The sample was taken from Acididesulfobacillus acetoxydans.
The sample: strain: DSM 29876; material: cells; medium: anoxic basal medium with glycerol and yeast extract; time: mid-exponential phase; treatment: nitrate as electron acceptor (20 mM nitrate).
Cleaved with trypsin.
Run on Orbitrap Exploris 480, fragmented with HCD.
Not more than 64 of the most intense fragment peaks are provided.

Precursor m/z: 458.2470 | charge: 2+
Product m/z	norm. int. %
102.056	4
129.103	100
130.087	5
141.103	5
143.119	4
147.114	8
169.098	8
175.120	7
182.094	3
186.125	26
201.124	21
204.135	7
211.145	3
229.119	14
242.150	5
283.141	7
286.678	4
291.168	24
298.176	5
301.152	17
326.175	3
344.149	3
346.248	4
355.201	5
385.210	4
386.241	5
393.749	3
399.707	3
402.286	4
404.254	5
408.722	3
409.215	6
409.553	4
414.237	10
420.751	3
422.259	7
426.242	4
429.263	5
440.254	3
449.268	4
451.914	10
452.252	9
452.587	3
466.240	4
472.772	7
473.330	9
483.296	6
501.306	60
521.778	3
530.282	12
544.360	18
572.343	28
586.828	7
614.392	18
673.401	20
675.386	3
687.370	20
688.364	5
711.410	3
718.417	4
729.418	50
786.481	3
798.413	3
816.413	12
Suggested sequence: VEDPEKAK
Match probability: 0.98
Other contenders: none in contention
Molecular formula: C39H66N10O15; Calculated monoisotopic mass: 914.4709 Da; Matched intensity: 34%; Cleavages seen: 5 of 7; Protein's organism: Acididesulfobacillus acetoxydans; Precursor neutral mass: 914.479 Da; Residues the ladder does not order: P4-E5, K6-A7
Fragment annotation: 129.103 (y1-H2O) | 572.343 (y5) | 201.124 (a2) | 687.370 (y6) | 229.119 (b2) | 816.413 (y7) | 147.114 (y1) | 130.087 (y1-NH3) | 102.056 (E immonium) | 286.678 (y5²⁺) | 346.248 (y3) | 344.149 (b3) | 798.413 (y7-H2O) | 399.707 (y7-H2O²⁺)